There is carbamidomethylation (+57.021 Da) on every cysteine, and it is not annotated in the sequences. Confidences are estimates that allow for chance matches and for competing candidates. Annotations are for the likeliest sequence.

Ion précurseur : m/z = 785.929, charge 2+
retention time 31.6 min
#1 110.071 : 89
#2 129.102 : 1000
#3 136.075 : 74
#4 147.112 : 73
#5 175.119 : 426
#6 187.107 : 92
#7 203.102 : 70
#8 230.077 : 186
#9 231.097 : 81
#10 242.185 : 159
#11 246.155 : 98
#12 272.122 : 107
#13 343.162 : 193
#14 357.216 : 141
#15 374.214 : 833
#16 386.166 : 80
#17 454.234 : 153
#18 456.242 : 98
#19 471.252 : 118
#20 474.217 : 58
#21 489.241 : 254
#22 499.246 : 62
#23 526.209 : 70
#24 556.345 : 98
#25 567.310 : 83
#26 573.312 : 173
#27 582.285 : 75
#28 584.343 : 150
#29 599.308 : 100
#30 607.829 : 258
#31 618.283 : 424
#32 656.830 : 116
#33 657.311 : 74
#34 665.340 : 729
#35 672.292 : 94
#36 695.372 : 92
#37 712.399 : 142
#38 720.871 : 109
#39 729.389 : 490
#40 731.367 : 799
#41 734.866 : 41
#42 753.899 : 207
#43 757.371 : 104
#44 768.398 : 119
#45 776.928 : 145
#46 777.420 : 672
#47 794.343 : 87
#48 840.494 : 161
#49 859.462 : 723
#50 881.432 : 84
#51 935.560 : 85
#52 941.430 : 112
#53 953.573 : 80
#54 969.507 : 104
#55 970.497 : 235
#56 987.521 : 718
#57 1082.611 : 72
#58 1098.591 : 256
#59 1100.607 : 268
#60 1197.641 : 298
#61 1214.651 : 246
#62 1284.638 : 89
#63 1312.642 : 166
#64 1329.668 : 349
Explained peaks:
ion	m/z
y1	175.119
DN internal	230.077
b2	242.185
y2	246.155
DNL internal	343.162
b3	357.216
y3	374.214
b4-NH3	454.234
b4	471.252
y4	489.241
a5	556.345
b5-NH3	567.310
b5	584.343
y10-NH3²⁺	599.308
y10²⁺	607.829
y5	618.283
y11-NH3²⁺	656.830
y11²⁺	665.340
b6-NH3	695.372
b6	712.399
y12-NH3²⁺	720.871
y12²⁺	729.389
y6	731.367
precursor-H2O²⁺	776.928
precursor-NH3²⁺	777.420
b7	840.494
y7	859.462
b8-H2O	935.560
b8	953.573
y8-H2O	969.507
y8-NH3	970.497
y8	987.521
b9	1082.611
y9	1100.607
b10	1197.641
y10	1214.651
y11-NH3	1312.642
y11	1329.668
Call: LKDNLQKLEDQAR [0.99]
Modifications: none
Calculated mass: 1569.8475 Da
Bond coverage: 12 of 12
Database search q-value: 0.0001
Observed mass: 1569.843 Da
Residues the ladder does not order: none

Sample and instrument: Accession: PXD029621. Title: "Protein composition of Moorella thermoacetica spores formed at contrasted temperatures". Sampled organism(s): Moorella thermoacetica ATCC 39073. Recorded for this sample: strain: ATCC 39073; material: spores; treatment: sporulation at 55 °C; medium: meat liver agar; extract: total spore protein extract. The digestion used trypsin. Which instrument and fragmentation? Exactive Plus and HCD.